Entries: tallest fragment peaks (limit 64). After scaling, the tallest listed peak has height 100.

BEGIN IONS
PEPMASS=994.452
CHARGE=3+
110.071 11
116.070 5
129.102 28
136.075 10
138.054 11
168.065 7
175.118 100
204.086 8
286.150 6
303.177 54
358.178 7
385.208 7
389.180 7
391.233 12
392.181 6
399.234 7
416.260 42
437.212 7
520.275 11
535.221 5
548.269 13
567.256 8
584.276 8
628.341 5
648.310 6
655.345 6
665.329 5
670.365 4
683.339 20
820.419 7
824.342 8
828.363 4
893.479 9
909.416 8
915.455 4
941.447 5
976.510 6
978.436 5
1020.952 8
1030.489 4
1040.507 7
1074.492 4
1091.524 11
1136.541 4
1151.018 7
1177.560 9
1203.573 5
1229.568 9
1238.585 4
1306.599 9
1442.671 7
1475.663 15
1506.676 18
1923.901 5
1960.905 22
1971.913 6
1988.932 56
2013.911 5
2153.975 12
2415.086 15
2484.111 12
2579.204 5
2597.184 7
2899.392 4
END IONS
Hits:
  YKVEYPIM[+15.9949]YSTDPENGHIFNC[+47.9847]IQR (90%)
PTMs: oxidation on M8 and trioxidation on C21
Molecular formula: C131H193N33O43S2
Calculated monoisotopic mass: 2980.3371 Da
Explained intensity: 58%
Backbone bonds with an ion: 14 of 23
Protein's organism: Homo sapiens
Marked peaks:
- y1+, 175.118
- y2+, 303.177
- y3+, 416.260
- y4+, 567.256
- y6+, 828.363
- y7+, 941.447
- y12+, 1475.663
- b3+, 391.233
- b4+, 520.275
- b5+, 683.339
- b7+, 893.479
- b8+, 1040.507
- b9+, 1203.573
- b12+, 1506.676
- b17++, 1020.952
- b18+, 2153.975
- b19++, 1151.018
- b20+, 2415.086
- y2-NH3+, 286.150
- y3-NH3+, 399.234
- b5-H2O+, 665.329
- b8-CH4SO+, 976.510
- b12-CH4SO+, 1442.671
- a5+, 655.345
- int(PIM[+15.9949]), 358.178
- int(VEY), 392.181
- int(PENGH), 535.221
- int(PENGHI), 648.310
- Imm-H, 110.071
- Imm-Y, 136.075

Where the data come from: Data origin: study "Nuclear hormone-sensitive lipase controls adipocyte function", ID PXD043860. The sample was obtained from Homo sapiens. The protease here was trypsin. Mass spectrometer used: Q Exactive. The software merged each recognised isotope cluster into one peak at charge 1.